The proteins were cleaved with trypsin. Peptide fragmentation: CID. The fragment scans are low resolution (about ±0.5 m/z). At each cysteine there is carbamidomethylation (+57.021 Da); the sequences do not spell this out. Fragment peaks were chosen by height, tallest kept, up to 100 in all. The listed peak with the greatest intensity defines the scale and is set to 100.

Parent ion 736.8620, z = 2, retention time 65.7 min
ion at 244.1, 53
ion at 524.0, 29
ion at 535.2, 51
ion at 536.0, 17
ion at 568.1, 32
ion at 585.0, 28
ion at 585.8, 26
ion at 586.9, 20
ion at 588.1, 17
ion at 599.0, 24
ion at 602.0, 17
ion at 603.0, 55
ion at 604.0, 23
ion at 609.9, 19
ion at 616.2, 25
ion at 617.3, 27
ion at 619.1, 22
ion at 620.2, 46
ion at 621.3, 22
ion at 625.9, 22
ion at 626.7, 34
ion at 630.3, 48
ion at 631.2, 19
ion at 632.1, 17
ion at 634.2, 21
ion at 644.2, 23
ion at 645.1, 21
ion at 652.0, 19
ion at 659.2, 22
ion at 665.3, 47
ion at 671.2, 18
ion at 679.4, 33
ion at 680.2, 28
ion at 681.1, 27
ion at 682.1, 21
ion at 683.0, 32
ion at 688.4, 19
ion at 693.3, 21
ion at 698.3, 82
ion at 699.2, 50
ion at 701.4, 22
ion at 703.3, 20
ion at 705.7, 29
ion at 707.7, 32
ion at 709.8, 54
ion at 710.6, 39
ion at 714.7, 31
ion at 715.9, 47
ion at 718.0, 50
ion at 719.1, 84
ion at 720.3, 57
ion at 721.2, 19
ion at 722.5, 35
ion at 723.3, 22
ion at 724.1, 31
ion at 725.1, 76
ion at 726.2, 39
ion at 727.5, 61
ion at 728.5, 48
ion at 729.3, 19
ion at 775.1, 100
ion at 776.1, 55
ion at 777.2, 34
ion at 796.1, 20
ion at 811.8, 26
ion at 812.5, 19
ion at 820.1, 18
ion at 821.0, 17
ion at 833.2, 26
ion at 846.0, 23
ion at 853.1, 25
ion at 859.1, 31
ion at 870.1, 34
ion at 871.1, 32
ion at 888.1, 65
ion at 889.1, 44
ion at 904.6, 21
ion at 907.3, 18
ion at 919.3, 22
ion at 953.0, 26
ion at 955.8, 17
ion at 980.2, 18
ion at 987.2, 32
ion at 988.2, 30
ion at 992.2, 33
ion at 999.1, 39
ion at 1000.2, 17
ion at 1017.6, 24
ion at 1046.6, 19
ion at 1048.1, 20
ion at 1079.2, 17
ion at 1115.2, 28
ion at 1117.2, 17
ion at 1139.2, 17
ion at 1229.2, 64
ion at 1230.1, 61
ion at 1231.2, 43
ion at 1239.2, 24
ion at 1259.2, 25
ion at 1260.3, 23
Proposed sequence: ANNWVIGDPFDPK
Conf.: 0.99
Next best: nothing close
Molecular formula: C68H97N17O20
Theoretical neutral mass: 1471.7096 Da
Mass error: -0.1 ppm
Matched intensity: 28%
Backbone bonds with an ion: 7 of 12
Order not fixed by the main ion series: A1-N2, N3-W4, P9-D11, P12-K13
Peak identities:
m/z 775.1: y7
m/z 698.3: b6
m/z 888.1: y8
m/z 1229.2: b11
m/z 1230.1: b11 isotope
m/z 727.5: precursor-18^2
m/z 603.0: y5
m/z 776.1: y7 isotope
m/z 244.1: y2
m/z 718.0: y6
m/z 889.1: y8 isotope
m/z 870.1: b8
m/z 568.1: b5-17
m/z 987.2: y9
m/z 585.0: b5
m/z 853.1: b8-17
m/z 644.2: y11^2
m/z 604.0: y5 isotope